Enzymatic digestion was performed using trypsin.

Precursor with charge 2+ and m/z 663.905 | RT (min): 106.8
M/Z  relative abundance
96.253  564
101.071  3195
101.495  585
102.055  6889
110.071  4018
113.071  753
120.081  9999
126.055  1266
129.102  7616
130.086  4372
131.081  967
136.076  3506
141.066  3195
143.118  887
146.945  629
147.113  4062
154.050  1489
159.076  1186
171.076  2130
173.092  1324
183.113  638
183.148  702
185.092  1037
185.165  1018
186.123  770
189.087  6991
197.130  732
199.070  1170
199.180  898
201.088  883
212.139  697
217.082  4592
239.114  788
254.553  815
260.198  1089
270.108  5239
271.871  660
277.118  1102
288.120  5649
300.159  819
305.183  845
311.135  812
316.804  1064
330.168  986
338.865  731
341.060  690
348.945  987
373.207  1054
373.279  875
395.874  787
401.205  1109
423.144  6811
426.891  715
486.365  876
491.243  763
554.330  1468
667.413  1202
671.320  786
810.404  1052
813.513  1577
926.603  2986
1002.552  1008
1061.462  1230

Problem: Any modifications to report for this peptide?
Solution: No, nothing to report.

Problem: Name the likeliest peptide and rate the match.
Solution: ASEIIQQALLIK
Assignment confidence: 99%

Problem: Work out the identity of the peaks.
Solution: immonium Q at 101.071; immonium E at 102.055; y1-H2O at 129.102; y1-NH3 at 130.086; a2 at 131.081; b2-H2O at 141.066; y1 at 147.113; b2 at 159.076; y2 at 260.198; b3-H2O at 270.108; b3 at 288.120; int SEI at 330.168; a4 at 373.207; y3 at 373.279; b4 at 401.205; y4 at 486.365; y7 at 813.513; y8 at 926.603

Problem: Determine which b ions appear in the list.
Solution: b2, b3 and b4.

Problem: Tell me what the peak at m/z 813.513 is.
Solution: The peak at m/z 813.513 is the ion y7, which here means the last 7 residues (QQALLIK), charge 1+.

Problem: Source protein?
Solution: Dual-specificity RNA methyltransferase RlmN (rlmN, O25970, Helicobacter pylori), residues 143 to 154.

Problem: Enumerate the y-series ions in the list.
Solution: y1, y2, y3, y4, y7 and y8.